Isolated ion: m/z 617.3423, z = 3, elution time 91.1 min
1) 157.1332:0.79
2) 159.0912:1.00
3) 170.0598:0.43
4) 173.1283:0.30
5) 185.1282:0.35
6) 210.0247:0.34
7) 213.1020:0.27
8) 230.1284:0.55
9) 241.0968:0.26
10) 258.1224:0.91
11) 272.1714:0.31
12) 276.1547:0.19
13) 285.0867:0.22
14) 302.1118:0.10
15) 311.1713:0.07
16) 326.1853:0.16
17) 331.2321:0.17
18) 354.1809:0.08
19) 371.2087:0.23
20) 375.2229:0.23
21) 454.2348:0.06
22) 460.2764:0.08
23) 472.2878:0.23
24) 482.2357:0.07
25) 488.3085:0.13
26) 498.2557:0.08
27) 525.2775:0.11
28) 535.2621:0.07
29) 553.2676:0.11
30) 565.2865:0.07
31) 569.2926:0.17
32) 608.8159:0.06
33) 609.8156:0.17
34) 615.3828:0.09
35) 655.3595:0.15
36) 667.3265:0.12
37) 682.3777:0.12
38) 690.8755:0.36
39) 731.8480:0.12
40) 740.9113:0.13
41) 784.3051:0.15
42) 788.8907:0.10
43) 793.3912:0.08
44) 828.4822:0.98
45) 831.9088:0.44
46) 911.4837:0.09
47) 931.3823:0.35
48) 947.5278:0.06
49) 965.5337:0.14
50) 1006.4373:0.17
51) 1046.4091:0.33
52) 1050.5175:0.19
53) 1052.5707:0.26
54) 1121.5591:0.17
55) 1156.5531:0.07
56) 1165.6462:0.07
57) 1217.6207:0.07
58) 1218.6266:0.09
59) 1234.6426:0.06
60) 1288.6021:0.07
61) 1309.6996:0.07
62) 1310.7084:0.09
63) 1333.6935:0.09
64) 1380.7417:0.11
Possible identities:
- WALVAGSLSHPASLEALK (confidence 0.99)
PTMs: none
Monoisotopic mass: 1849.0098 Da
Intensity explained: 40%
Bonds covered: 10 of 17
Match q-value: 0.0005
Precursor neutral mass: 1849.005 Da
Matched peaks: y3+ 331.2321, y4+ 460.2764, y8+ 828.4822, y9+ 965.5337, y10+ 1052.5707, y11+ 1165.6462, y13+ 1309.6996, y13++ 655.3595, y14+ 1380.7417, y14++ 690.8755, b2+ 258.1224, b3+ 371.2087, y9-H2O+ 947.5278, a2+ 230.1284, internal PASLE 498.2557, internal PASLEA 569.2926, imm(W) 159.0912, y13+ isotope 1310.7084

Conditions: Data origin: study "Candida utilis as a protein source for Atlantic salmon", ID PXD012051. Material from Salmo salar was analysed. Conditions of this sample: material: blood plasma. Protease: trypsin. The peptides were measured on Q Exactive.